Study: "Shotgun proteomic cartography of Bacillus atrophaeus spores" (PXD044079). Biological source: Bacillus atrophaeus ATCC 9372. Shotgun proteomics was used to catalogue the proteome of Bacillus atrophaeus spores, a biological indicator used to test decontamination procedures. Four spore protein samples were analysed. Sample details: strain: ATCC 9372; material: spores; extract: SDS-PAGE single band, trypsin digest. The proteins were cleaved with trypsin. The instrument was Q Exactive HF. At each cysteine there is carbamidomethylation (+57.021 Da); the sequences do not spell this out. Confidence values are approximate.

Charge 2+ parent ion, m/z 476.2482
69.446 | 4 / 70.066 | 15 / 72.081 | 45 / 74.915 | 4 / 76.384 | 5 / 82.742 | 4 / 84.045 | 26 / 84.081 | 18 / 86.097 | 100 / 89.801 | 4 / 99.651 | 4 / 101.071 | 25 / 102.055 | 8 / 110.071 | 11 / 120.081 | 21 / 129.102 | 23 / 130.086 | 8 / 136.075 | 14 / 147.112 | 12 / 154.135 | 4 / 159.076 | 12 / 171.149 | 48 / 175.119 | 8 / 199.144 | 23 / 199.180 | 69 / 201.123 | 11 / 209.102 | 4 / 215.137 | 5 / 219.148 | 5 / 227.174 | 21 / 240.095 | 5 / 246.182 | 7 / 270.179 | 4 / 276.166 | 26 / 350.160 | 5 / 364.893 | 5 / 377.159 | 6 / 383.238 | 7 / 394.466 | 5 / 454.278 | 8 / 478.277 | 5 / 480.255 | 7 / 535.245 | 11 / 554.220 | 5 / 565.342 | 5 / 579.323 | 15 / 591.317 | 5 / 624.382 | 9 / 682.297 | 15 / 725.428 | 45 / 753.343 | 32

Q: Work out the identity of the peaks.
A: 72.081 = imm. V | 120.081 = imm. F | 171.149 = a2 | 175.119 = y1 | 199.144 = b2 | 270.179 = b3 | 276.166 = y2 | 535.245 = y5 | 753.343 = y7

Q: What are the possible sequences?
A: VVAFSGDTR
Chance of being right: 99%
Likely also present: LITGIAHVK (2+), giving 147.112 = y1 | 227.174 = b2 | 246.182 = y2 | 383.238 = y3 | 454.278 = y4 | 624.382 = y6 | 725.428 = y7